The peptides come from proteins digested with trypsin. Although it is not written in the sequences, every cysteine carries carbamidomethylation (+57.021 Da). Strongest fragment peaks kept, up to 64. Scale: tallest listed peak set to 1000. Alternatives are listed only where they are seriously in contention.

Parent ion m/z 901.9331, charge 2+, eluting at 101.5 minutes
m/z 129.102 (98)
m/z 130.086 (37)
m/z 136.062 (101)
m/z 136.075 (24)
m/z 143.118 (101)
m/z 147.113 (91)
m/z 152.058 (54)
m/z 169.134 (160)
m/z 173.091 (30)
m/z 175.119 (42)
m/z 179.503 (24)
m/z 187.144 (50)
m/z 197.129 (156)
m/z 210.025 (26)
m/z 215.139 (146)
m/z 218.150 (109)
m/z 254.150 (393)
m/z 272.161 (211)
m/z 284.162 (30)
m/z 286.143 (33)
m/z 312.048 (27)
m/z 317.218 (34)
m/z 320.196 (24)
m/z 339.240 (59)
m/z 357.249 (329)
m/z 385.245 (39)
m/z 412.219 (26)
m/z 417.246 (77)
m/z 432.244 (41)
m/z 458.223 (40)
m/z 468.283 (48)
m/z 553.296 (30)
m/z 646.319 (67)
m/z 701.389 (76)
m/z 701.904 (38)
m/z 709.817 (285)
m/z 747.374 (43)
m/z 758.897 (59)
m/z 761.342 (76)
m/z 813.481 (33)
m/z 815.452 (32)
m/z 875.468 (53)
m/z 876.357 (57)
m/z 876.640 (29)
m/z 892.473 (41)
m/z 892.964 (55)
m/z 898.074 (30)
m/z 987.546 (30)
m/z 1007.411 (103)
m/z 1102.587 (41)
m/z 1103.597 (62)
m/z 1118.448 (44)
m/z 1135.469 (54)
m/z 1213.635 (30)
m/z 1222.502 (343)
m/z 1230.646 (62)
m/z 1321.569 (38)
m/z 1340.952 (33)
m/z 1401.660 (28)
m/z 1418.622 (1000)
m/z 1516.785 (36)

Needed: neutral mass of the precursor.
1801.852 Da = 2 × (m/z − 1.00728).

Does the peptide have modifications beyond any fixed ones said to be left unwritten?
No.

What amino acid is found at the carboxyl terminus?
R = arginine.

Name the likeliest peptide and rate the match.
* LTGIPVSQMDDNDIER | 99%

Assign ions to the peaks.
175.12 = y1+, 187.14 = a2+, 197.13 = b2-H2O+, 215.14 = b2+, 254.15 = b3-H2O+, 272.16 = b3+, 284.16 = int. PVS, 357.25 = a4+, 385.25 = b4+, 412.22 = int. PVSQ, 417.25 = y3+, 646.32 = y5+, 709.82 = y12++, 761.34 = y6+, 1007.41 = y8+, 1118.45 = y9-NH3+, 1135.47 = y9+, 1222.50 = y10+, 1321.57 = y11+, 1418.62 = y12+
Probable second peptide in the scan: ATIDGLQNLKNAEDVAK, 2+, precursor 900.48. Ions: 147.11 = y1+, 173.09 = b2+, 218.15 = y2+, 317.22 = y3+, 432.24 = y4+, 458.22 = b5+, 987.55 = y9+